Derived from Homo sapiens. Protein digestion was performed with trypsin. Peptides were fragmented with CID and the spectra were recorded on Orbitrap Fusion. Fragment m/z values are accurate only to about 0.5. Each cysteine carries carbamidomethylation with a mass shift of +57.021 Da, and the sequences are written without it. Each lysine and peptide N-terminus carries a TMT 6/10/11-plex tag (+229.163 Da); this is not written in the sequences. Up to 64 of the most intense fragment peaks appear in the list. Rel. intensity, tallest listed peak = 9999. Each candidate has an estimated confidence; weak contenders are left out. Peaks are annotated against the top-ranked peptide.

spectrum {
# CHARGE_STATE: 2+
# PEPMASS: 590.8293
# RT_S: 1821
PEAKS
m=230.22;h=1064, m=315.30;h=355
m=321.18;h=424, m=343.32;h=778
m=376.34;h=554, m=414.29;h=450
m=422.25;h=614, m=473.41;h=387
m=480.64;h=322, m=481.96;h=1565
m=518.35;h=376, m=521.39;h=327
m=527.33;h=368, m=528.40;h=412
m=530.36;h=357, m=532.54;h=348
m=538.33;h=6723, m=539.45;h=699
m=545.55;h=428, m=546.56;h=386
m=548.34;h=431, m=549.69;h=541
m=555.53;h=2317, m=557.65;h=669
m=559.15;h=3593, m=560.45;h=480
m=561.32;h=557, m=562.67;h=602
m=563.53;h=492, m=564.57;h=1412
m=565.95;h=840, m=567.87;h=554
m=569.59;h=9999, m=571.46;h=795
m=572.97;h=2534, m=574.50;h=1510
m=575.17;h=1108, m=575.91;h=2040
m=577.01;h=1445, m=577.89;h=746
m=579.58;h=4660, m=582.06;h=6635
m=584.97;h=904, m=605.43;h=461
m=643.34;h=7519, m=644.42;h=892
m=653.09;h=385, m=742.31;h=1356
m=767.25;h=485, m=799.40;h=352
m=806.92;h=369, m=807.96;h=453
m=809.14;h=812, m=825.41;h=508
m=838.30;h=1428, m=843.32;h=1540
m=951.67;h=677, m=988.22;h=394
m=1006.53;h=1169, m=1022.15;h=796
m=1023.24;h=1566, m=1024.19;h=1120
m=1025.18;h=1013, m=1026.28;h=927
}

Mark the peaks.
538.33 is y4; 767.25 is y6; 838.30 is y7; 343.32 is b1; 414.29 is b2; 528.40 is b3; 643.34 is b4; 742.31 is b5; 843.32 is b6; 1006.53 is b7; 321.18 is y2-NH3; 825.41 is b6-H2O; 315.30 is a1; 582.06 is precursor-H2O++; 539.45 is y4 isotope; 644.42 is b4 isotope

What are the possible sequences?
LANDVTYR (0.99)